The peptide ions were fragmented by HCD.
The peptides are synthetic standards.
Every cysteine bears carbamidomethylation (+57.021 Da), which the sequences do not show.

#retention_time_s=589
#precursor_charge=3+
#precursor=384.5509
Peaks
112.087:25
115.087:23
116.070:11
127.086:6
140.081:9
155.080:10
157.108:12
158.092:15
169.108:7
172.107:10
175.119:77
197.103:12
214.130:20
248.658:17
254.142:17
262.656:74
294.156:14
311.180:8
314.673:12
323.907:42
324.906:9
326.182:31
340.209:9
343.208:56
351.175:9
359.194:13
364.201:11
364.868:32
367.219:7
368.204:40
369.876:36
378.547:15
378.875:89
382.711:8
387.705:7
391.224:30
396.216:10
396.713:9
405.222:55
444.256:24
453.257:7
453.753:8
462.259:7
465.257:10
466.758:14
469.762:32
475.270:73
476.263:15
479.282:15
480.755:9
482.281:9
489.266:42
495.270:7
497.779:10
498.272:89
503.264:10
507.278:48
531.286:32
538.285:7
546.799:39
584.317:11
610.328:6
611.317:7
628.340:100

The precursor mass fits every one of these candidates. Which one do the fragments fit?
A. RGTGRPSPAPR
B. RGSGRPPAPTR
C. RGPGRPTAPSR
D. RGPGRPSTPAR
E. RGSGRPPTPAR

RGPGRPSTPAR, listed as D. Count of matched b and y ions: 9 for A, 6 for B, 11 for C, 16 for D and 10 for E.

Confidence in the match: 99%
Annotation: 175.119 y1+, 343.208 y3+, 172.107 y3++, 444.256 y4+, 531.286 y5+, 628.340 y6+, 314.673 y6++, 469.762 y9++, 498.272 y10++, 214.130 b2+, 311.180 b3+, 368.204 b4+, 262.656 b5++, 405.222 b8++, 453.753 b9++, 489.266 b10++, 157.108 y1-H2O+, 158.092 y1-NH3+, 326.182 y3-NH3+, 610.328 y6-H2O+, 611.317 y6-NH3+, 197.103 b2-NH3+, 294.156 b3-NH3+, 351.175 b4-NH3+, 507.278 b5-NH3+, 254.142 b5-NH3++, 396.216 b8-H2O++, 396.713 b8-NH3++, 480.755 b10-NH3++, 340.209 a4+, 378.547 precursor-H2O+++, 378.875 precursor-NH3+++, 127.086 int GP-CO, 155.080 int GP, 495.270 int PGRPS, 112.087 immonium R-NH3